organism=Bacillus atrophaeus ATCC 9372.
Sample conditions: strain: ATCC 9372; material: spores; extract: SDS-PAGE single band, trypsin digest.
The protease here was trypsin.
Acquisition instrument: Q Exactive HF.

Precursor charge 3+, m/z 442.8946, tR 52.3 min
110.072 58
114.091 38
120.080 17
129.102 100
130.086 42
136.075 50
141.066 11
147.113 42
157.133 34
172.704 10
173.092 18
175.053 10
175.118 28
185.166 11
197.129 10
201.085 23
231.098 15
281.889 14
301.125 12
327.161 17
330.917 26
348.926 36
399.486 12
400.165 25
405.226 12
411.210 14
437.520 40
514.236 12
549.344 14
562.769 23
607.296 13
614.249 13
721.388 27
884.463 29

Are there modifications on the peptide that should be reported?
No, there is none to report.

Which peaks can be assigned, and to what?
y1 +K 147.113 | y3 2+ +FV 197.129 | y4 +R 549.344 | y6 +GD 721.388 | y7 +Y 884.463 | y10 2+ +AEE 607.296 | y1-H2O 129.102 | y1-NH3 130.086 | y9-H2O 2+ 562.769 | a2 157.133 | imm(F) 120.080 | imm(Y) 136.075

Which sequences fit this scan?
LAEEYGDRFVK, 99%